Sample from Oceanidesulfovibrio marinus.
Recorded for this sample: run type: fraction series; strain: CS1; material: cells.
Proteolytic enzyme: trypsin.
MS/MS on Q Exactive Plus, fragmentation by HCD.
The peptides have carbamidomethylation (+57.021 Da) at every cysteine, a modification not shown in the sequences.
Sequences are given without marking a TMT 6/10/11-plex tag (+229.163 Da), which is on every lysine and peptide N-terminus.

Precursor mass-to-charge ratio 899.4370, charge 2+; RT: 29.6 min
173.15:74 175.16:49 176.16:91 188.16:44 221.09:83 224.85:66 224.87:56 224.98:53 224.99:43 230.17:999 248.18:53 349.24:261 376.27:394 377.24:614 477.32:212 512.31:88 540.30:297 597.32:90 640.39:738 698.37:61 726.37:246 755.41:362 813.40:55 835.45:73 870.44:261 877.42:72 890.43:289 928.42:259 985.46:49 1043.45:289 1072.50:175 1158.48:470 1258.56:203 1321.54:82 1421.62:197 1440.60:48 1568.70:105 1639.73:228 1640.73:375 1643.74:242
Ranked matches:
1. FYGESDDDYTK 0.99
Modifications: only the fixed ones
Elemental formula: C75[13C]8H118N14[15N]2O28
Theoretical neutral mass: 1796.8511 Da
Explained intensity: 80%
Backbone bonds with an ion: 10 of 10
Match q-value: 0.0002
Measured neutral mass: 1796.859 Da
Stretches of unproven order: none
Peak labels:
ion	m/z
internal-YG	221.09
tag ion	230.17
a1	349.24
y1	376.27
b1	377.24
y2	477.32
a2	512.31
b2	540.30
b3	597.32
y3	640.39
a4	698.37
b4	726.37
y4	755.41
b5	813.40
y5	870.44
prec-H2O++	890.43
b6	928.42
y6	985.46
b7	1043.45
y7	1072.50
b8	1158.48
y9	1258.56
b9	1321.54
y10	1421.62